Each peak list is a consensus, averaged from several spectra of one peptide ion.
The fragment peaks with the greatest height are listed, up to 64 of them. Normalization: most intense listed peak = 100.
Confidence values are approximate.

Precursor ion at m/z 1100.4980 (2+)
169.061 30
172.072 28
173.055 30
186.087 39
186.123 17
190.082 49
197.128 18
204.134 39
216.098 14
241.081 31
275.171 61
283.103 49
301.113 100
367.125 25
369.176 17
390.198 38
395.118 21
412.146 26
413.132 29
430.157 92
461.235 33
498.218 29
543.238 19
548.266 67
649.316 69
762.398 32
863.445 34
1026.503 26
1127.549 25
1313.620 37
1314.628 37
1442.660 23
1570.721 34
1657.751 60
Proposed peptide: N[Deamidated]GQEISGAEGETYTLTSADAGK
Confidence: confident
Alternative assignments: -
Molecular formula: C90H142N24O40
Backbone bonds with an ion: 17 of 21
What each peak is:
b2	173.055
internal-GQ	186.087
y2-H2O	186.123
y2	204.134
internal-SGA	216.098
y3	275.171
b3-H2O	283.103
b3	301.113
y4	390.198
b4-H2O	412.146
b4-NH3	413.132
b4	430.157
y5	461.235
b5	543.238
y6	548.266
y7	649.316
y8	762.398
y9	863.445
y10	1026.503
y11	1127.549
y13	1313.620
y13 isotope	1314.628
y14	1442.660
y16	1570.721
y17	1657.751

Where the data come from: Origin (species): Escherichia coli. How were the ions fragmented? By HCD.